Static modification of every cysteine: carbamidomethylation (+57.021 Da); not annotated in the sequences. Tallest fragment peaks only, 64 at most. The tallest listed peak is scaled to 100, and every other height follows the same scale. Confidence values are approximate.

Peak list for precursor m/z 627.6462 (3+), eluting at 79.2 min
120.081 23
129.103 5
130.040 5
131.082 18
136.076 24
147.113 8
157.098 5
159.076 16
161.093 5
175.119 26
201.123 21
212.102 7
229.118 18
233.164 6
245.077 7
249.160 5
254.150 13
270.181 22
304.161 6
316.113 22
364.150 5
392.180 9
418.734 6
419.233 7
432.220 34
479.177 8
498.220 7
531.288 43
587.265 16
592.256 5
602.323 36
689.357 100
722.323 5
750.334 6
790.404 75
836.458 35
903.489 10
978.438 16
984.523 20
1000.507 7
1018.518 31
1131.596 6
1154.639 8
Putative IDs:
* ASIDEAYIDLTSAVQER | firm
Formula: C80H129N21O31
Calculated mass: 1879.9163 Da
Precursor mass error: +0.2 ppm
Explained intensity: 77%
Measured neutral mass: 1879.917 Da
Assignments: 175.12 (y(1)), 304.16 (y(2)), 432.22 (y(3)), 531.29 (y(4)), 602.32 (y(5)), 689.36 (y(6)), 790.40 (y(7)), 903.49 (y(8)), 1018.52 (y(9)), 1131.60 (y(10)), 159.08 (b(2)), 587.27 (b(6)), 750.33 (b(7)), 978.44 (b(9)), 1000.51 (y(9)-H2O), 254.15 (b(3)-H2O), 498.22 (b(5)-H2O), 131.08 (a(2)), 201.12 (internal-SI), 229.12 (internal-ID), 245.08 (internal-DE), 316.11 (internal-DEA), 364.15 (internal-EAY), 392.18 (internal-YID), 479.18 (internal-DEAY), 136.08 (imm. Y)

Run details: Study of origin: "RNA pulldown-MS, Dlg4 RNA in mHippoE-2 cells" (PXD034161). Material from Mus musculus was analysed. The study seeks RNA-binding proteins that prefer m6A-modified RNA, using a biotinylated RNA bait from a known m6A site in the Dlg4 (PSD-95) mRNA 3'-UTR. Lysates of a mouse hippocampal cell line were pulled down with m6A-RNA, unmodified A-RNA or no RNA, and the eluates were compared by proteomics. Experimental condition: strain: mHippoE-2; material: hippocampal cell line lysate; extract: RNA pulldown, streptavidin-agarose, biotin elution. Proteolysis: trypsin. Data acquired on Q Exactive HF.